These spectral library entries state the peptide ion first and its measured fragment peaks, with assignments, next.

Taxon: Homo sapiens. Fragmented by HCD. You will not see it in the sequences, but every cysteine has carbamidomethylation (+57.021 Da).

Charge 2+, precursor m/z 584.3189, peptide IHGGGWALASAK
110.07 [18] [H immonium]
120.08 [6]
129.10 [7] [y1-H2O]
130.09 [4] [y1-NH3]
147.11 [9] [y1]
166.06 [35]
178.13 [4]
195.09 [6] [int(HG)]
218.15 [7] [y2]
223.16 [13] [a2]
234.12 [22]
251.15 [60] [b2]
305.18 [11] [y3]
308.17 [6] [b3]
376.22 [11] [y4]
429.19 [3]
447.73 [4]
489.31 [6] [y5]
496.99 [3]
514.28 [3]
518.77 [7] [y11-H2O^2]
527.78 [100] [y11^2]
532.77 [4]
542.27 [4]
560.34 [6] [y6]
566.25 [3]
566.80 [17]
575.31 [4] [precursor-H2O^2]
613.31 [4]
679.33 [10] [b7]
691.34 [3]
692.34 [3]
750.37 [3]
792.42 [4] [b8]
803.44 [3] [y8]
860.46 [12] [y9]
863.45 [5] [b9]
899.48 [4] [y10-H2O]
917.49 [97] [y10]
1032.53 [4]
Confidence in the match: confident

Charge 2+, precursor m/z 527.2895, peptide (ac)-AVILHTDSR
110.07 [9] [H immonium]
120.08 [9]
129.10 [5]
173.13 [4]
175.12 [6] [y1]
177.10 [10]
185.17 [5] [int(VI-CO)]
187.11 [4]
213.12 [65] [b2]
213.16 [4] [int(VI)]
245.13 [3] [y2-NH3]
251.15 [5] [int(LH)]
262.15 [92] [y2]
277.92 [4]
298.21 [15] [a3]
299.14 [8] [y5-H2O^2]
308.15 [26] [y5^2]
326.21 [55] [b3]
354.14 [10] [int(HTD)]
355.68 [6] [y6-H2O^2]
364.69 [18] [y6^2]
377.18 [4] [y3]
421.23 [17] [y7^2]
439.30 [8] [b4]
467.23 [4] [int(LHTD)]
470.77 [7] [y8^2]
478.23 [29] [y4]
518.29 [5] [precursor-H2O^2]
576.35 [4] [b5]
597.28 [4] [y5-H2O]
615.29 [100] [y5]
658.39 [3]
689.34 [6]
710.36 [3] [y6-H2O]
711.36 [4]
728.37 [92] [y6]
774.42 [3] [b7-H2O]
777.42 [5]
792.43 [15] [b7]
841.46 [37] [y7]
Confidence in the match: confident

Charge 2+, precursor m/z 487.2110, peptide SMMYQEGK
101.07 [5] [Q immonium]
104.05 [21] [M immonium]
110.07 [2]
120.08 [2]
129.10 [7] [y1-H2O]
130.09 [2] [y1-NH3]
136.08 [5] [Y immonium]
143.08 [100]
147.11 [4] [y1]
171.08 [3]
187.09 [2]
191.09 [82] [a2]
194.18 [3]
204.13 [13] [y2]
219.08 [34] [b2]
235.09 [3]
245.11 [2]
258.11 [4] [int(QE)]
267.12 [8] [int(MY-CO)]
292.13 [7] [int(YQ)]
295.11 [3] [int(MY)]
315.13 [2] [int(QEG)]
315.17 [12] [y3-H2O]
320.68 [2]
333.18 [15] [y3]
350.12 [3] [b3]
354.17 [2]
378.17 [2] [y6^2]
382.25 [3]
421.17 [4] [int(YQE)]
423.17 [7] [int(MYQ)]
443.23 [8] [y4-H2O]
444.21 [10] [y4-NH3]
447.67 [5]
461.24 [13] [y4]
552.21 [3] [int(MYQE)]
624.30 [43] [y5]
738.32 [2] [y6-NH3]
755.34 [72] [y6]
886.38 [3] [y7]
Confidence in the match: confident

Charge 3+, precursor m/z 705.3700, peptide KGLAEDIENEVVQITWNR
117.43 [6]
121.51 [6]
129.10 [9]
140.62 [6]
144.43 [8]
183.22 [8]
197.13 [8]
226.08 [11] [int(EN-H2O)]
228.13 [15] [int(VQ)]
244.09 [19] [int(EN)]
315.04 [10]
343.16 [11] [int(NEV)]
475.24 [43] [y3]
548.85 [10]
550.27 [40] [b10^2]
576.29 [95] [y4]
586.32 [14]
689.37 [66] [y5]
727.39 [14] [b7]
800.40 [14] [y6-NH3]
817.43 [100] [y6]
856.44 [35] [b8]
916.50 [78] [y7]
919.45 [17]
970.47 [19] [b9]
1015.57 [15] [y8]
1099.52 [80] [b10]
1198.59 [47] [b11]
Confidence in the match: confident

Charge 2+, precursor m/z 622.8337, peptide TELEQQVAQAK
110.07 [43]
120.08 [17]
129.10 [85] [y1-H2O]
130.09 [18] [y1-NH3]
147.11 [48] [y1]
183.11 [13]
200.14 [11] [y2-H2O]
201.12 [17] [y2-NH3]
203.10 [48] [a2]
218.15 [30] [y2]
228.14 [11] [int(QV)]
231.10 [100] [b2]
233.17 [12]
240.10 [14]
243.13 [31] [int(EL)]
258.15 [12]
274.02 [13]
276.16 [11]
284.01 [12]
329.19 [36]
344.19 [12] [b3]
417.25 [57] [y4]
424.73 [12]
472.12 [12]
516.32 [32] [y5]
572.32 [34]
600.34 [13]
612.86 [15]
613.35 [29]
627.35 [17] [y6-NH3]
628.96 [13]
671.39 [37]
702.35 [14]
755.41 [12] [y7-NH3]
772.43 [23] [y7]
886.50 [11]
901.47 [53] [y8]
913.52 [12]
914.52 [16]
1014.56 [39] [y9]
Confidence in the match: confident

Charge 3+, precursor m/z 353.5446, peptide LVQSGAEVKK
101.07 [23] [Q immonium]
102.06 [11] [E immonium]
110.07 [10]
115.09 [9]
117.10 [12]
120.08 [47]
129.07 [8] [int(GA)]
129.10 [85] [y1-H2O]
130.09 [34] [y1-NH3]
145.06 [8] [int(SG)]
147.11 [53] [y1]
171.08 [15]
175.12 [15]
185.16 [100] [a2]
199.07 [9]
211.11 [8]
213.16 [17] [b2]
216.10 [9] [int(QS)]
228.13 [12] [int(VQ)]
228.17 [12] [int(VK)]
241.08 [8]
258.11 [9] [int(GAE)]
275.21 [27] [y2]
299.13 [12]
316.19 [11] [y6^2]
327.13 [15]
359.71 [15] [y7^2]
374.28 [18] [y3]
406.22 [8]
414.73 [44] [y8-H2O^2]
415.23 [52] [y8-NH3^2]
416.26 [22]
444.21 [9]
455.19 [14]
456.17 [9]
485.31 [8] [y4-H2O]
503.32 [15] [y4]
559.24 [12]
631.38 [20] [y6]
718.41 [36] [y7]
Confidence in the match: confident